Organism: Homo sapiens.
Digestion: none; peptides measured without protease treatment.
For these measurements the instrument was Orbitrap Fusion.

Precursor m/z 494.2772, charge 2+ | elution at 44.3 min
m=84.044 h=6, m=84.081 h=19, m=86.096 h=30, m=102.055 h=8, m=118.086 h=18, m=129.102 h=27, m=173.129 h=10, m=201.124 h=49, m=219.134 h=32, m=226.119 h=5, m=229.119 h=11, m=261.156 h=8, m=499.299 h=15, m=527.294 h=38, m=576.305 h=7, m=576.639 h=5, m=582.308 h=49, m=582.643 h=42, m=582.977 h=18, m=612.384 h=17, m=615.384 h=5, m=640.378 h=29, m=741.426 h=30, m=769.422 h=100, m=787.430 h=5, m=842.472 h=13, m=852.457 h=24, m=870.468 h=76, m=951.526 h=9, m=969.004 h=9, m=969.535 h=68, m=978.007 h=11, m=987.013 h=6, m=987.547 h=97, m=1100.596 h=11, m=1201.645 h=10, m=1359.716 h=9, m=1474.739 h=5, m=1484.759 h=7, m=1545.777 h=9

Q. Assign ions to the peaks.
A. 118.086 [y1]; 219.134 [y2]; 527.294 [b5]; 640.378 [b6]; 769.422 [b7]; 870.468 [b8]; 201.124 [y2-H2O]; 852.457 [b8-H2O]; 499.299 [a5]; 612.384 [a6]; 741.426 [a7]; 842.472 [a8]; 987.547 [precursor]; 84.044 [immonium E-H2O]; 86.096 [immonium L/I]; 102.055 [immonium E]

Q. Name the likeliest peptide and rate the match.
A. ALRGEIETV, firm

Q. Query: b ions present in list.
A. b5, b6, b7 and b8.

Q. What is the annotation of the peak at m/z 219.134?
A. m/z 219.134 is assigned as y2, that is, the last 2 residues (TV), charge 1+.